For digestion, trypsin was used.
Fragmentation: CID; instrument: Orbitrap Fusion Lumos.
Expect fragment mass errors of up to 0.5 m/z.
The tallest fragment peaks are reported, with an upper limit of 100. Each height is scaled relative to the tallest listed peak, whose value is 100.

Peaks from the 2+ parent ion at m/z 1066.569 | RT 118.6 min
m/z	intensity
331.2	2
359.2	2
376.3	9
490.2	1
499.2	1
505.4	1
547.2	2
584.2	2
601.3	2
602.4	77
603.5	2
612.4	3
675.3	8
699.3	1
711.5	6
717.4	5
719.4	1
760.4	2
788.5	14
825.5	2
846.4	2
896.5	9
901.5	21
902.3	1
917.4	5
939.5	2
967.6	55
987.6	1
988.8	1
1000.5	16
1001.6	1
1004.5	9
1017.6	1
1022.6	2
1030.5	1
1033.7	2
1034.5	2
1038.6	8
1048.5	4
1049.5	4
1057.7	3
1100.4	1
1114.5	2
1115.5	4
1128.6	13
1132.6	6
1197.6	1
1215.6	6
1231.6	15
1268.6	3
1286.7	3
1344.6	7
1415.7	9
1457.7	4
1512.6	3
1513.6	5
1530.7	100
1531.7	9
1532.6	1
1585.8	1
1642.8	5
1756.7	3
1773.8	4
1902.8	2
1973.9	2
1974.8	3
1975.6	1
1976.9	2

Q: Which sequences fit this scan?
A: [TMT6plex]-EMGQLIVQSAEDPEK[TMT6plex] [99%]

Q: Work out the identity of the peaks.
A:
| m/z | ion |
|---|---|
| 1530.7 | b12 |
| 602.4 | y3 |
| 901.5 | b6 |
| 1000.5 | b7 |
| 1231.6 | y9 |
| 788.5 | b5 |
| 1128.6 | b8 |
| 1415.7 | b11 |
| 1531.7 | b12 M+1 |
| 376.3 | y1 |
| 1004.5 | y7 |
| 675.3 | b4 |
| 1344.6 | y10 |
| 1215.6 | b9 |
| 1132.6 | y8 |
| 717.4 | y4 |
| 917.4 | y6 |
| 1642.8 | y13 |
| 1513.6 | b12-NH3 |
| 1115.5 | y8-NH3 |
| 1773.8 | y14 |
| 1457.7 | y11 |
| 1512.6 | b12-H2O |
| 1286.7 | b10 |
| 1268.6 | b10-H2O |
| 1057.7 | p-H2O++ |
| 846.4 | y5 |
| 1114.5 | y8-H2O |
| 547.2 | b3 |
| 603.5 | y3 M+1 |
| 331.2 | a1 |
| 490.2 | b2 |
| 902.3 | b6 M+1 |
| 1001.6 | b7 M+1 |
| 1197.6 | b9-H2O |

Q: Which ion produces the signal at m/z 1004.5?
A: m/z 1004.5 is assigned as y7, that is, the last 7 residues (SAEDPEK), charge 1+.

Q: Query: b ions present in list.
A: b2, b3, b4, b5, b6, b7, b8, b9, b10, b11 and b12.

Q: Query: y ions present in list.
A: y1, y3, y4, y5, y6, y7, y8, y9, y10, y11, y13 and y14.

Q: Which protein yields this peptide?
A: DENN domain-containing protein 10 (DENND10, Q8TCE6), residues 278 to 292 (shared; other genes: 1).